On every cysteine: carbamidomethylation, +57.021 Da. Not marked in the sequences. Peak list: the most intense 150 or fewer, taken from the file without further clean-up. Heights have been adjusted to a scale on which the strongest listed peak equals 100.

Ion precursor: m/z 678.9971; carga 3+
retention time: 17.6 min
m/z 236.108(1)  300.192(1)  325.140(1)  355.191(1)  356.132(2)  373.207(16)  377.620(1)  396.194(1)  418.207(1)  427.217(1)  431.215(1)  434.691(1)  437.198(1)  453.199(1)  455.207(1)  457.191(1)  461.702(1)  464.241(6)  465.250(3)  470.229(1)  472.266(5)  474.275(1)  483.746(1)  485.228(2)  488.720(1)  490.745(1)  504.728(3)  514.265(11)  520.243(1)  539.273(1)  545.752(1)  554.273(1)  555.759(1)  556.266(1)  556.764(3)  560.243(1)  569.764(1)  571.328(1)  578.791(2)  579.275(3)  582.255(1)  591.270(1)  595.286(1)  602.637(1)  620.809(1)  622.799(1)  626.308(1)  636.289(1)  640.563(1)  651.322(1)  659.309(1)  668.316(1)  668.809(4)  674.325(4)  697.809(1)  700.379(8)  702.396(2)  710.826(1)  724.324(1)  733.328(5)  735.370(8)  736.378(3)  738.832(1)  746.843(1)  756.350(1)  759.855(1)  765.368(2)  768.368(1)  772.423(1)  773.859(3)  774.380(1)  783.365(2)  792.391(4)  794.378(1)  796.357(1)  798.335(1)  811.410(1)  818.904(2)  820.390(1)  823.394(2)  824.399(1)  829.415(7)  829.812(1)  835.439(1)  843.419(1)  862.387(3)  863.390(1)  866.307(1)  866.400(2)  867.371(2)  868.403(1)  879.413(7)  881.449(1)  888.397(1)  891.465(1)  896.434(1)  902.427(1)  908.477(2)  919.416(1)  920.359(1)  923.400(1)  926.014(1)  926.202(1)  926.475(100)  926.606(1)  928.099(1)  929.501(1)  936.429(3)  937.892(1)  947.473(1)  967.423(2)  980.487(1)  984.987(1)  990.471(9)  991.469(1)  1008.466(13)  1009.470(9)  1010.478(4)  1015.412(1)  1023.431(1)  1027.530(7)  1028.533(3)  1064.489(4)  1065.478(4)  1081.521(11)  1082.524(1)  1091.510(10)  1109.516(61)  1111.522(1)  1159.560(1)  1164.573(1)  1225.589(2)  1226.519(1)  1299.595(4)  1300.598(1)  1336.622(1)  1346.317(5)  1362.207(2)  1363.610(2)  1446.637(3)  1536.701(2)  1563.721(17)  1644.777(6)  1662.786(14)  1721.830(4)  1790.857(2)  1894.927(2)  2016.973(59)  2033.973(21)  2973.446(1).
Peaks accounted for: y3 (373.21); y4 (472.27); y6 (700.38); y7 (829.42); y8 (926.48); y9 (1027.53); y9(2+) (514.27); y10(2+) (578.79); b6 (579.28); b8 (735.37); b9 (792.39); b10 (879.41); b11 (1008.47); b11(2+) (504.73); b12 (1109.52); b14(2+) (668.32); b16 (1563.72); b17 (1662.79); y3-18 (355.19); y7-18 (811.41); y8-18 (908.48); y11-18 (1225.59); y17-18(2+) (902.43); b9-18 (774.38); b10-18(2+) (431.22); b11-18 (990.47); b12-18 (1091.51); b14-18(2+) (659.31); b15-18 (1446.64); b17-18 (1644.78); a12 (1081.52); int(PEEV) (455.21); int(ETPE) (457.19); b8 iso1 (736.38); b11-18 iso1 (991.47); b11 iso1 (1009.47); b11 iso2 (1010.48); y9 iso1 (1028.53); a12 iso1 (1082.52)
Possible sequences: {"AAAVHEGVGSETPEEVVPEK": 0.90}
Mods: none
Elemental formula: C87H139N23O33
Precursor error: -10.4 ppm
Cleavages seen: 10 of 19

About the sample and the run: Sample: Periconia digitata. Conditions of this sample: strain: Y3 (CNCM I-4278); material: mycelium. The proteins underwent trypsin digestion. Spectra were acquired on timsTOF Pro.